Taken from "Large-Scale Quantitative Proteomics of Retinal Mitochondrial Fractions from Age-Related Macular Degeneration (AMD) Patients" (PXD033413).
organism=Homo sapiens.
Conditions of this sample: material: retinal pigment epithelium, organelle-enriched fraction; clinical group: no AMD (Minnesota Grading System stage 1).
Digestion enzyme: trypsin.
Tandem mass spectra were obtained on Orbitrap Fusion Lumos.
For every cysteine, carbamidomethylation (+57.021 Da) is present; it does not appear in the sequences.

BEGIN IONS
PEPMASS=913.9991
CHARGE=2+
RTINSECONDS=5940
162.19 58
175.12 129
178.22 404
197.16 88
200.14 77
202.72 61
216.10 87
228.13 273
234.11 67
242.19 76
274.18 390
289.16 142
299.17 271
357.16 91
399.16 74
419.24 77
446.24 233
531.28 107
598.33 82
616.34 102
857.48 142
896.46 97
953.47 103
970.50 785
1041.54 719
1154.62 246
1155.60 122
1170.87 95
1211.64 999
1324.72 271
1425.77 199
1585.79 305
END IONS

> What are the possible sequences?
  KICTIGIAPWGVIENR, almost certain

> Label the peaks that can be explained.
1211.64 (y11) | 970.50 (y8) | 1041.54 (y9) | 1585.79 (y14) | 1324.72 (y12) | 1154.62 (y10) | 1425.77 (y13) | 857.48 (b8) | 289.16 (y2) | 175.12 (y1) | 531.28 (y4) | 953.47 (y8-17) | 616.34 (b5) | 598.33 (b5-18) | 242.19 (b2)

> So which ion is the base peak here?
The ion observed at m/z 1211.64 is y11. It represents the last 11 residues (GIAPWGVIENR), charge 1+.

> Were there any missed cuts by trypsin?
1; cleavage was missed after K1.

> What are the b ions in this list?
b2, b5 and b8.

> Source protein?
Transient receptor potential cation channel subfamily M member 7 (TRPM7, Q96QT4), residues 198 to 213.